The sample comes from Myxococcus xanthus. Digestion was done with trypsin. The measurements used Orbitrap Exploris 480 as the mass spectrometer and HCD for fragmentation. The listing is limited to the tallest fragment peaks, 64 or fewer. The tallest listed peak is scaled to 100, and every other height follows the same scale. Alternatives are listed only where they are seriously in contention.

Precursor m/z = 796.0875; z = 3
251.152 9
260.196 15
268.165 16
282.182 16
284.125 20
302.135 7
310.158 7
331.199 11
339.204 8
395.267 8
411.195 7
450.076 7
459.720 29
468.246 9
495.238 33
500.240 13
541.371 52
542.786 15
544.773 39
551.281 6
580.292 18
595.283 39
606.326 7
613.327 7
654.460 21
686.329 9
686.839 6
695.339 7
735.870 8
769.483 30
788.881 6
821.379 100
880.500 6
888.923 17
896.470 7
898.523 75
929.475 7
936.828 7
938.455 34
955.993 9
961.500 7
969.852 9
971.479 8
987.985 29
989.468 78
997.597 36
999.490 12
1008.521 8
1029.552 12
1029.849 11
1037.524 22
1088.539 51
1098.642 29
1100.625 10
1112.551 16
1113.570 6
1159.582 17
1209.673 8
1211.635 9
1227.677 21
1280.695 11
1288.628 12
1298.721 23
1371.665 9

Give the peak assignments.
260.196 y2 +IK, 541.371 y5 +PAL, 654.460 y6 +L, 769.483 y7 +D, 898.523 y8 +E, 997.597 y9 +V, 1098.642 y10 +T, 1227.677 y11 +E, 1298.721 y12 +A, 251.152 b2 +HL, 595.283 b5 +QTD, 821.379 b7 +PE, 411.195 b7^2, 459.720 b8^2 +P, 989.468 b9 +A, 495.238 b9^2, 1088.539 b10 +V, 544.773 b10^2, 1159.582 b11 +A, 580.292 b11^2, 1288.628 b12 +E, 695.339 b13^2 +T, 1209.673 y11-18, 1280.695 y12-18, 1371.665 b13-18, 686.329 b13-18^2, 735.870 b14-18^2, 268.165 internal PAV, 282.182 internal LPA, 284.125 internal AET-18, 302.135 internal AET, 339.204 internal PAVA, 395.267 internal LPAL, 468.246 internal PAVAE

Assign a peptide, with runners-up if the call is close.
HLQTDPEPAVAETVEDLPALIK
Conf.: 0.99

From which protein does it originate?
histidine kinase (asgA476, Q50853), residues 188 to 209.

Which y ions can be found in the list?
y2, y5, y6, y7, y8, y9, y10, y11 and y12.

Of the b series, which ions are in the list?
b2, b5, b7, b8, b9, b10, b11, b12 and b13.